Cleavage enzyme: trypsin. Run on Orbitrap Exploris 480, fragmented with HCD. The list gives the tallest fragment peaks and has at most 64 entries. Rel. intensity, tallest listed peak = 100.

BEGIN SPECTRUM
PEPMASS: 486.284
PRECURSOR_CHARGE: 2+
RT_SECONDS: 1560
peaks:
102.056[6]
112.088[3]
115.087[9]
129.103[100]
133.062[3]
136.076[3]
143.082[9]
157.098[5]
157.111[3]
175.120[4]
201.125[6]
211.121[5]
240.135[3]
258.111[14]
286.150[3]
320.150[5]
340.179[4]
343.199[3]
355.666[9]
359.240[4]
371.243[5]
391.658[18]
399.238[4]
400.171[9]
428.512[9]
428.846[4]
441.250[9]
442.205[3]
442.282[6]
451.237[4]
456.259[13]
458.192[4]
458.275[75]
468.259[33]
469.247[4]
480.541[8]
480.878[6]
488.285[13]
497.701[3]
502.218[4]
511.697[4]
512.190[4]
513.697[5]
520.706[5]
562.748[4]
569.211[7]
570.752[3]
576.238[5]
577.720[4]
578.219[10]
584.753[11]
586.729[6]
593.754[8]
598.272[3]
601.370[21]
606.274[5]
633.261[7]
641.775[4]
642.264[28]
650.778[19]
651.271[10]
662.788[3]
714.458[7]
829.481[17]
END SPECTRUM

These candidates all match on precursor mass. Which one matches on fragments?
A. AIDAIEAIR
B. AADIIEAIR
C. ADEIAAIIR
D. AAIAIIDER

Answer: B

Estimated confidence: 0.99
Explained peaks:
601.370	y5
829.481	y7
258.111	b3
488.285	y4
115.087	a2
143.082	b2
714.458	y6
102.056	imm E
175.120	y1
359.240	y3
112.088	imm R-NH3